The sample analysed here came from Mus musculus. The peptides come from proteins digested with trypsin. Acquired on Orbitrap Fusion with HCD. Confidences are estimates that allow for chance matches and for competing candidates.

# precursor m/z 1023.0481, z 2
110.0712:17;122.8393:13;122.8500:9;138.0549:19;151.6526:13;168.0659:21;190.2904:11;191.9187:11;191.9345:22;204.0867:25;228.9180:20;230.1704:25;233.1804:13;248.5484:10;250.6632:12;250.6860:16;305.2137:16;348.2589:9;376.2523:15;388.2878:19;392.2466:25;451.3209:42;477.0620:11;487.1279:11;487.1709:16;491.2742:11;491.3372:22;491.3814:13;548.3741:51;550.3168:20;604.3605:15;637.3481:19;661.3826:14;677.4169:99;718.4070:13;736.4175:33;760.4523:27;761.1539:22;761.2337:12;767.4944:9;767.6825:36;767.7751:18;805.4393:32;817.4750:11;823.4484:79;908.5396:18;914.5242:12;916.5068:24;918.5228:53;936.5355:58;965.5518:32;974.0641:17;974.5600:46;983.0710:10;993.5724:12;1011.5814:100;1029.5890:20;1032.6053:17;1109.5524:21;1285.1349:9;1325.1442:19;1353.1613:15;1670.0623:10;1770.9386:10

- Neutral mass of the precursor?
  2044.082 Da, which is the difference m/z − 1.00728 multiplied by 2.

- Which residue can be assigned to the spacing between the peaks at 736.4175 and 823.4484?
  Peak-to-peak difference 87.0309; matches serine (S), residue mass 87.0320.

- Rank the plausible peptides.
  [TMTpro]-SSASVSLPPGT[Phospho]PEK[TMTpro] (confidence 99%)

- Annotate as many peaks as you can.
  305.2137 intact tag
392.2466 b1
451.3209 y1
550.3168 b3
637.3481 b4
677.4169 y3
718.4070 b5-H2O
736.4175 b5
760.4523 y4-H3PO4
805.4393 b6-H2O
817.4750 y5-H3PO4
823.4484 b6
908.5396 a7
914.5242 y6-H3PO4
918.5228 b7-H2O
936.5355 b7
974.0641 precursor-H3PO4 2+
1011.5814 y7-H3PO4
1109.5524 y7

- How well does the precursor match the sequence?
  m/z calculated: 1023.0442. Resulting error: +3.8 ppm.

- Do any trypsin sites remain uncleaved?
  Zero missed sites.

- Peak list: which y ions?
  y1, y3 and y7.